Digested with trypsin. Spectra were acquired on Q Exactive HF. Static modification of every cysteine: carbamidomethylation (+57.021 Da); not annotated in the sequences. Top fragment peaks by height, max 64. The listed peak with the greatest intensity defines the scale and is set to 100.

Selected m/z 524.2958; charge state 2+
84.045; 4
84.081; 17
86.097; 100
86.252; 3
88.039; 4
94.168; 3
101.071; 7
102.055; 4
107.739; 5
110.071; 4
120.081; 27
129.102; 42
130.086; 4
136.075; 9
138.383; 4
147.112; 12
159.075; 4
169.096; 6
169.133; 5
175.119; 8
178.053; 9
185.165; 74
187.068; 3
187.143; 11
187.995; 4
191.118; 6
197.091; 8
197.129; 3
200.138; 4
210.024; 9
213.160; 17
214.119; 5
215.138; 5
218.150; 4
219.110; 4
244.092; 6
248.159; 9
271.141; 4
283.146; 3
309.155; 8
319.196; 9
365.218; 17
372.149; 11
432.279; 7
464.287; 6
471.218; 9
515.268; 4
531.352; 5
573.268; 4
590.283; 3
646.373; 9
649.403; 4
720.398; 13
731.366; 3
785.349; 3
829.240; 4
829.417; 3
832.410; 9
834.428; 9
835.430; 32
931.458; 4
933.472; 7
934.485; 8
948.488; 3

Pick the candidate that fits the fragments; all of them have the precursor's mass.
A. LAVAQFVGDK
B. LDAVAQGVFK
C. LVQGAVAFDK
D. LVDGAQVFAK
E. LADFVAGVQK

D fits best.

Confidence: 99%
Fragment matches: imm(Q-NH3) 84.045; imm(K-NH3) 84.081; imm(L/I) 86.097; imm(D) 88.039; imm(Q) 101.071; imm(F) 120.081; y1-H2O 129.102; y1-NH3 130.086; y1 147.112; a2 185.165; y2-H2O 200.138; b2 213.160; y2 218.150; internal-DGA 244.092; y3 365.218; internal-DGAQ 372.149; y4 464.287; y7 720.398; y8 835.430